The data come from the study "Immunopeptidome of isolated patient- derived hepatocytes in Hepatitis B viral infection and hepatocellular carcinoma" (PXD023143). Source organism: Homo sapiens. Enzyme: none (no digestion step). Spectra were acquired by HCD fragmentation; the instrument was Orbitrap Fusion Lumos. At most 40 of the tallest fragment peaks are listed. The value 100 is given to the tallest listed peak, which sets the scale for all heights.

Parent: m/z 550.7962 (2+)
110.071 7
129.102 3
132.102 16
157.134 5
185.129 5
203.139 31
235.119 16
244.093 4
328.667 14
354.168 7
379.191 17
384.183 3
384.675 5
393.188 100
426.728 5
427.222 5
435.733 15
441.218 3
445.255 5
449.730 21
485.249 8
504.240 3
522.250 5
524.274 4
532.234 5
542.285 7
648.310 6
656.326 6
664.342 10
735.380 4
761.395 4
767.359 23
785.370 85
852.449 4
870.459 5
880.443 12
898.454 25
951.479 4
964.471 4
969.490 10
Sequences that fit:
#1 HPHAVNEIAL: 99%
Mods: none
Molecular formula: C49H77N15O14
Theoretical neutral mass: 1099.5774 Da
Precursor error: +0.4 ppm
Backbone bonds with an ion: 6 of 9
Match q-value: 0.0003
Precursor neutral mass: 1099.578 Da
Order taken from the database: H1-P2, H3-V5
Explained peaks:
m/z 110.07: imm H
m/z 132.10: y1
m/z 185.13: y2-H2O
m/z 203.14: y2
m/z 235.12: b2
m/z 244.09: NE internal
m/z 328.67: b6++
m/z 354.17: b3-H2O
m/z 384.18: b7-H2O++
m/z 384.68: b7-NH3++
m/z 393.19: b7++
m/z 441.22: b8-NH3++
m/z 449.73: b8++
m/z 485.25: b9++
m/z 524.27: b5-H2O
m/z 542.29: b5
m/z 648.31: PHAVNE internal
m/z 656.33: b6
m/z 767.36: b7-H2O
m/z 785.37: b7
m/z 870.46: a8
m/z 880.44: b8-H2O
m/z 898.45: b8
m/z 951.48: b9-H2O
m/z 969.49: b9